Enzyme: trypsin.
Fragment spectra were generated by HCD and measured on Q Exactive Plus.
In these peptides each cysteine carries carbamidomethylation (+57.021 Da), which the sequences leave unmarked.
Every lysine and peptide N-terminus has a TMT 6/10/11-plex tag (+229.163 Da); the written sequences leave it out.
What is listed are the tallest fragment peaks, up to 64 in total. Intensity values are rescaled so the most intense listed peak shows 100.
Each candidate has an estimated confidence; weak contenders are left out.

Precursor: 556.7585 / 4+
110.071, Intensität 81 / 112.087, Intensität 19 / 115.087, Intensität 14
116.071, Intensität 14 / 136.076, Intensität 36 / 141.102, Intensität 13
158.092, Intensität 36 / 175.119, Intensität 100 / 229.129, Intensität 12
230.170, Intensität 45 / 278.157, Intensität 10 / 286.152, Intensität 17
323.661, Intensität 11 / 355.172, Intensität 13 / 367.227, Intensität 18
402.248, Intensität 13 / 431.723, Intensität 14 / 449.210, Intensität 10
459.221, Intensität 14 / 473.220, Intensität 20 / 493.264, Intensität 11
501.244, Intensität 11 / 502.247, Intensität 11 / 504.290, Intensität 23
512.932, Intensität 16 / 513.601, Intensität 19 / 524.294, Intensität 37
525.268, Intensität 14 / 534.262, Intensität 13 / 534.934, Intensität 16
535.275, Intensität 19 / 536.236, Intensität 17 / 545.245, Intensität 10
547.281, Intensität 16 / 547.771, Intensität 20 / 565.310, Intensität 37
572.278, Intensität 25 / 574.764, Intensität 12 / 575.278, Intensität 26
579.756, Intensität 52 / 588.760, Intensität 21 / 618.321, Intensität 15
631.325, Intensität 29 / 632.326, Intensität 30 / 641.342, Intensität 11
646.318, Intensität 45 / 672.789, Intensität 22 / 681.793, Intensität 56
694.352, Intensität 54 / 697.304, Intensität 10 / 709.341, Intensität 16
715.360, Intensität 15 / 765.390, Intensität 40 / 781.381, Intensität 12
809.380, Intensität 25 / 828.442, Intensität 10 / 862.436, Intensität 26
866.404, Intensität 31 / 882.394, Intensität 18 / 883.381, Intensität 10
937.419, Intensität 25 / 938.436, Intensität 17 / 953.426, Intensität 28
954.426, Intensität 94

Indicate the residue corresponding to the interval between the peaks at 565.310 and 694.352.
The residue matching the gap of 129.042 is glutamate (E), residue mass 129.043.

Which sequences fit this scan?
1. HHHSGCSGSADPAEYNLR [99%]

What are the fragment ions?
175.119 y(1), 402.248 y(3), 565.310 y(4), 694.352 y(5), 765.390 y(6), 862.436 y(7), 431.723 y(7)++, 367.227 b(1), 504.290 b(2), 641.342 b(3), 473.220 b(6)++, 545.245 b(8)++, 588.760 b(9)++, 681.793 b(11)++, 158.092 y(1)-NH3, 536.236 b(8)-H2O++, 579.756 b(9)-H2O++, 672.789 b(11)-H2O++, 110.071 H immonium, 112.087 R-NH3 immonium, 136.076 Y immonium, 230.170 tag ion